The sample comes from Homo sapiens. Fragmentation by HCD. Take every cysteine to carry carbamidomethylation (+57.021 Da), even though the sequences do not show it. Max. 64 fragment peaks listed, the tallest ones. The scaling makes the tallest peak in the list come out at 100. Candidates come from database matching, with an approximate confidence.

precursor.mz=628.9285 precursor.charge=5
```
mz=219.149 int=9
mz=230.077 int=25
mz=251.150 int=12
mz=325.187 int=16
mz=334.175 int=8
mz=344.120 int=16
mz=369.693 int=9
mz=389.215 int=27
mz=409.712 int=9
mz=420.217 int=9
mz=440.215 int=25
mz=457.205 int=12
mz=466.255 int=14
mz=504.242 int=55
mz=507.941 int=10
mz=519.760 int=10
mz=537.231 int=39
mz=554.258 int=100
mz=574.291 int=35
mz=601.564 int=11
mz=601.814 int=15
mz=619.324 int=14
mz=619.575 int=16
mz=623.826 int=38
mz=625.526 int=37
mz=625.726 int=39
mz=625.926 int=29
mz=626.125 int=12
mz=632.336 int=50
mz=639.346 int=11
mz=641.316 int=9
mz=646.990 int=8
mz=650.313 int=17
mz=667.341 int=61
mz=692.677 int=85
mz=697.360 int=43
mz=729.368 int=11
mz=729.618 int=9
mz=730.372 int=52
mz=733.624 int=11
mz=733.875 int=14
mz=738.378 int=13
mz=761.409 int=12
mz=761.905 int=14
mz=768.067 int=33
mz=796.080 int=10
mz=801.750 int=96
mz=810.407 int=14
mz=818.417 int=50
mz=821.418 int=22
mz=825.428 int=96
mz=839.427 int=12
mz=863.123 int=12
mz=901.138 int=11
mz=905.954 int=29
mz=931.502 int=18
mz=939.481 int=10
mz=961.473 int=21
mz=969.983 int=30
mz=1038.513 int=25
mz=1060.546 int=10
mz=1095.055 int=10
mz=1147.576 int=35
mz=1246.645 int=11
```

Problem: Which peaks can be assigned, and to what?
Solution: 389.215 (y3 +VDR) | 504.242 (y4 +D) | 632.336 (y5 +K) | 818.417 (y6 +W) | 409.712 (y6(2+)) | 931.502 (y7 +L) | 466.255 (y7(2+)) | 1060.546 (y8 +E) | 1147.576 (y9 +S) | 574.291 (y9(2+)) | 1246.645 (y10 +V) | 623.826 (y10(2+)) | 697.360 (y11(2+) +F) | 761.409 (y12(2+) +K) | 507.941 (y12(3+)) | 905.954 (y15(2+) +SSD) | 969.983 (y16(2+) +Q) | 646.990 (y16(3+)) | 1038.513 (y17(2+) +H) | 692.677 (y17(3+)) | 1095.055 (y18(2+) +L) | 730.372 (y18(3+)) | 768.067 (y19(3+) +L) | 801.750 (y20(3+) +T) | 825.428 (y21(3+) +A) | 863.123 (y22(3+) +I) | 901.138 (y23(3+) +N) | 939.481 (y24(3+) +D) | 325.187 (b3 +PLN) | 440.215 (b4 +D) | 554.258 (b5 +N) | 667.341 (b6 +I) | 738.378 (b7 +A) | 839.427 (b8 +T) | 810.407 (b15(2+)) | 961.473 (y16-17(2+)) | 537.231 (b5-17) | 650.313 (b6-17) | 821.418 (b8-18) | 639.346 (a6) | 625.526 (prec-17(5+)) | 230.077 (int(ND)) | 251.150 (int(LH)) | 334.175 (int(FVS)) | 344.120 (int(NDN)) | 457.205 (int(LNDN)) | 625.726 (prec-17(5+) M+1) | 625.926 (prec-17(5+) M+2) | 626.125 (prec-17(5+) M+3) | 761.905 (y12(2+) M+1)

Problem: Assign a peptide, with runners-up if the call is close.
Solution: PLNDNIATLLHQSSDKFVSELWKDVDR
How sure: 99%

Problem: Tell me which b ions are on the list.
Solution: b3, b4, b5, b6, b7, b8 and b15.